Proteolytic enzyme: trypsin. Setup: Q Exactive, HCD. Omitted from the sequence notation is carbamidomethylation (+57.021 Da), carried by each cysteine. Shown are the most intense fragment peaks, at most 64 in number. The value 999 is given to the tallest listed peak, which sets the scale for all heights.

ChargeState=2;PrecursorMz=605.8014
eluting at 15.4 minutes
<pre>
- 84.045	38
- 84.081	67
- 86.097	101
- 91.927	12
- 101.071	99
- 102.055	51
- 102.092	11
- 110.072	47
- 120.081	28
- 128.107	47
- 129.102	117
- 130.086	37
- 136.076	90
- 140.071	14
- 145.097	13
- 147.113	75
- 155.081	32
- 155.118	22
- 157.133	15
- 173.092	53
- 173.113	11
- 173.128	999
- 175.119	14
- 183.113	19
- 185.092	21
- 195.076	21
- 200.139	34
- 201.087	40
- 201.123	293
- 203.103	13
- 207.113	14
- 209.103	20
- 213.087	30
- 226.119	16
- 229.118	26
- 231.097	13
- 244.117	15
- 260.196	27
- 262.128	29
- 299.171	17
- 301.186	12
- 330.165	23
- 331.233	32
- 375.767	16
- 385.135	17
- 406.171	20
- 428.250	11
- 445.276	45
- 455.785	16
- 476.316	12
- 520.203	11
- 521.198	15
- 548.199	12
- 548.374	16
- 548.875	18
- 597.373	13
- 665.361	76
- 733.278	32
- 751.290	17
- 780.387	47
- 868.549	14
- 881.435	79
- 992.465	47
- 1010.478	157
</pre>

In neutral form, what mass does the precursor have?
It comes to 1209.588 Da, via (m/z − 1.00728) × 2.

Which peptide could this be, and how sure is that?
TVETDGYNALK
Certainty: 0.99

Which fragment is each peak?
a2 = 173.128, b2 = 201.123, y9 = 1010.478, y1-H2O = 129.102, imm. L/I = 86.097, imm. Y = 136.076, y8 = 881.435, y6 = 665.361, y1 = 147.113, imm. K-NH3 = 84.081, imm. E = 102.055, y7 = 780.387, y9-H2O = 992.465, y4 = 445.276, imm. E-H2O = 84.045, y1-NH3 = 130.086, y3 = 331.233, int ET-H2O = 213.087, y2 = 260.196, int VE = 229.118, b3 = 330.165, int GYNA = 406.171, b2-H2O = 183.113, int NAL = 299.171, int ET-CO = 203.103, int ET = 231.097, y4-NH3 = 428.250

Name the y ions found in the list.
y1, y2, y3, y4, y6, y7, y8 and y9.

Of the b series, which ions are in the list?
b2 and b3.